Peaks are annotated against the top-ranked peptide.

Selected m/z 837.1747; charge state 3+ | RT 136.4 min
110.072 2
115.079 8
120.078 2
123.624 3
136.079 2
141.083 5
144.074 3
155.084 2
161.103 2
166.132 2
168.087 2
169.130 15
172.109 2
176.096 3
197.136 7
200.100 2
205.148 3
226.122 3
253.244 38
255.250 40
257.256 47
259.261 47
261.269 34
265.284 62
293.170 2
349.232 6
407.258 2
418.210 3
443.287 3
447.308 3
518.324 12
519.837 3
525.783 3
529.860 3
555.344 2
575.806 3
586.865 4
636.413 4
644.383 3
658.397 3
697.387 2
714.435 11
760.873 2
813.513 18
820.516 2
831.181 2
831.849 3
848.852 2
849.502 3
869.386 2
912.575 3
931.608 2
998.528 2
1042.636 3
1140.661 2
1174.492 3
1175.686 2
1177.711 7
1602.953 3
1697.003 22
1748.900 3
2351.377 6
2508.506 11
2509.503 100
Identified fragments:
y6: 931.608
y9²⁺ +IDQ: 644.383
y13: 1697.003
b3 +(tmtpro)-AAA: 518.324
b5 +PV: 714.435
b6 +V: 813.513
y7-NH3: 1042.636
precursor-H2O³⁺: 831.181
precursor: 2509.503
Candidate peptides:
* (tmtpro)-AAAPVVPQALIDQLK(tmtpro)PGGR, 75%

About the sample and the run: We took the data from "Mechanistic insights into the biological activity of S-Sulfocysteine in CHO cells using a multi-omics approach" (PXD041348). This one is from Cricetulus griseus. Sample details: run type: fraction series; strain: CHO-K1 GS; material: cells; extract: tryptic peptides, high pH reversed-phase fraction; fraction: fraction 4. The peptides come from proteins digested with trypsin. Which instrument? timsTOF Pro.